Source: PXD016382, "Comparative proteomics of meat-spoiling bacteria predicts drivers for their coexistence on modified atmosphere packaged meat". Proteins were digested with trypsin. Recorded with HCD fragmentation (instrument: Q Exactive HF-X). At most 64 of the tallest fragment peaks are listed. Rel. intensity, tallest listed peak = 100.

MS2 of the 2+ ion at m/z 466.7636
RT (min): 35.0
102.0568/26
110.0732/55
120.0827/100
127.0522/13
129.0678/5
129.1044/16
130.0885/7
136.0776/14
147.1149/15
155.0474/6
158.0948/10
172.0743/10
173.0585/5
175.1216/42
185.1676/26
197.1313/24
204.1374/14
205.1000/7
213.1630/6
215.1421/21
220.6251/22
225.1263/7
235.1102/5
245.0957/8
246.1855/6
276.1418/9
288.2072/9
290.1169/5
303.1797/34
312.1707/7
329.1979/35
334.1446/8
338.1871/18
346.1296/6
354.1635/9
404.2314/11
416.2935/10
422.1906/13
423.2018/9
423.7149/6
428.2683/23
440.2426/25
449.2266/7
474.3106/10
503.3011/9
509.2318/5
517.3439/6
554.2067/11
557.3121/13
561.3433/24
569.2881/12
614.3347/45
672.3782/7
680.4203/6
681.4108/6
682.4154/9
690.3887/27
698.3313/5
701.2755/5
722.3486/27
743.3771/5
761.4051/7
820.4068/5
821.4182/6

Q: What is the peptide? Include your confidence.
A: EIESSVIR
Assignment confidence: secure

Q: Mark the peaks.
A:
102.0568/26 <a1>
110.0732/55 <unassigned>
120.0827/100 <unassigned>
127.0522/13 <unassigned>
129.0678/5 <unassigned>
129.1044/16 <unassigned>
130.0885/7 <unassigned>
136.0776/14 <unassigned>
147.1149/15 <unassigned>
155.0474/6 <unassigned>
158.0948/10 <y1-NH3>
172.0743/10 <unassigned>
173.0585/5 <unassigned>
175.1216/42 <y1>
185.1676/26 <unassigned>
197.1313/24 <unassigned>
204.1374/14 <unassigned>
205.1000/7 <unassigned>
213.1630/6 <unassigned>
215.1421/21 <a2>
220.6251/22 <unassigned>
225.1263/7 <b2-H2O>
235.1102/5 <unassigned>
245.0957/8 <unassigned>
246.1855/6 <unassigned>
276.1418/9 <unassigned>
288.2072/9 <y2>
290.1169/5 <unassigned>
303.1797/34 <unassigned>
312.1707/7 <unassigned>
329.1979/35 <unassigned>
334.1446/8 <unassigned>
338.1871/18 <unassigned>
346.1296/6 <unassigned>
354.1635/9 <unassigned>
404.2314/11 <unassigned>
416.2935/10 <unassigned>
422.1906/13 <unassigned>
423.2018/9 <unassigned>
423.7149/6 <unassigned>
428.2683/23 <unassigned>
440.2426/25 <unassigned>
449.2266/7 <unassigned>
474.3106/10 <y4>
503.3011/9 <unassigned>
509.2318/5 <unassigned>
517.3439/6 <unassigned>
554.2067/11 <unassigned>
557.3121/13 <unassigned>
561.3433/24 <y5>
569.2881/12 <unassigned>
614.3347/45 <unassigned>
672.3782/7 <y6-H2O>
680.4203/6 <unassigned>
681.4108/6 <unassigned>
682.4154/9 <unassigned>
690.3887/27 <y6>
698.3313/5 <unassigned>
701.2755/5 <unassigned>
722.3486/27 <unassigned>
743.3771/5 <unassigned>
761.4051/7 <unassigned>
820.4068/5 <unassigned>
821.4182/6 <unassigned>

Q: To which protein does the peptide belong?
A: Ribonuclease HI (rnhA, A0A1D2LZY4, Brochothrix thermosphacta), residues 58 to 65 (shared; other genes: 1).

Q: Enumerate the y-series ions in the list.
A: y1, y2, y4, y5 and y6.

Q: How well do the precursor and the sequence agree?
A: m/z (calc) = 466.7560; error = +16.3 ppm.